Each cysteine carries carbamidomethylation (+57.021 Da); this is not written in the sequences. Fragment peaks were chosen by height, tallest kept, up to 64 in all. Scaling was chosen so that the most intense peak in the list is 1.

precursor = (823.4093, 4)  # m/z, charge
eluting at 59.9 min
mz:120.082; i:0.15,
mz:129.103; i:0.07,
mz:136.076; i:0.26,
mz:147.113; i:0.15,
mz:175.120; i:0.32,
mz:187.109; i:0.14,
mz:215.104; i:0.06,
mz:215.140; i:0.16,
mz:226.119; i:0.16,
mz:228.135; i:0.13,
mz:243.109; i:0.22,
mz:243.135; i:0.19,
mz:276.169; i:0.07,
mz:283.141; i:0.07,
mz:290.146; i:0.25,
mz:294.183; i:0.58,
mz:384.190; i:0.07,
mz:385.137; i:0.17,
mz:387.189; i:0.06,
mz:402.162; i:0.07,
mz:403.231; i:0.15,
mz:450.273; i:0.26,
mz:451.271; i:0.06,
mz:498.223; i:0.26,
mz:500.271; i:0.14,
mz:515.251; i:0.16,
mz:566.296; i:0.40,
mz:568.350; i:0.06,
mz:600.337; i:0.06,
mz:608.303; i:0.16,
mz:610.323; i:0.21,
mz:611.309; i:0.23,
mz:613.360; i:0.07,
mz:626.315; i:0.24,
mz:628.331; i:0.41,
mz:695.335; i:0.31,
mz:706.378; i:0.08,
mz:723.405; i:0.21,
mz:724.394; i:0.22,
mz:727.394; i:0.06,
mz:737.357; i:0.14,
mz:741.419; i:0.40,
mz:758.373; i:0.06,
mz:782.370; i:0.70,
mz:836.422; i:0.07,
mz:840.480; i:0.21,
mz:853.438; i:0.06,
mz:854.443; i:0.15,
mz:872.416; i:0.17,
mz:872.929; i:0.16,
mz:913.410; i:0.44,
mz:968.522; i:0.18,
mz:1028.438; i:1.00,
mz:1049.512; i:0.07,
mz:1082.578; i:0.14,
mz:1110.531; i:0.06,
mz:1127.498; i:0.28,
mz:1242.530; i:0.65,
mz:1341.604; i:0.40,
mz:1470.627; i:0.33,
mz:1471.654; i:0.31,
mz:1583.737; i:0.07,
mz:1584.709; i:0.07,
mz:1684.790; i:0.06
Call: QTGDLILVQNLEGPQTLEVDVDMSEYLDR - very strong, 99%
Chemical formula: C141H228N36O52S
Monoisotopic mass: 3289.6024 Da
Precursor mass error: +1.7 ppm
Intensity explained: 73%
Backbone bonds with an ion: 20 of 28
Protein match: Fibulin-7 (FBLN7, Q53RD9)
Position in protein: 392-420
Residues whose order the peaks leave open: Q1-D4, Q9-N10, L11-Q15
Peak assignments: immonium Y = 136.08; y1 = 175.12; internal-VD-CO = 187.11; internal-VD = 215.10; internal-TL = 215.14; internal-PQ = 226.12; internal-VQ = 228.14; internal-QN = 243.11; internal-LE = 243.14; internal-GPQ = 283.14; y2 = 290.15; internal-GPQT = 384.19; b4-NH3 = 385.14; internal-TGDL = 387.19; b4 = 402.16; y3 = 403.23; b5-NH3 = 498.22; b5 = 515.25; y4 = 566.30; a6 = 600.34; b6-H2O = 610.32; b6-NH3 = 611.31; b6 = 628.33; y5 = 695.34; b7-H2O = 723.41; b7-NH3 = 724.39; b7 = 741.42; y6 = 782.37; b8 = 840.48; y7 = 913.41; y8 = 1028.44; b10 = 1082.58; y9 = 1127.50; y10 = 1242.53; y11 = 1341.60; y12 = 1470.63; y13 = 1583.74; y14 = 1684.79

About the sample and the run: The sample derives from Homo sapiens. The sample was digested using trypsin. Fragmentation was done with HCD.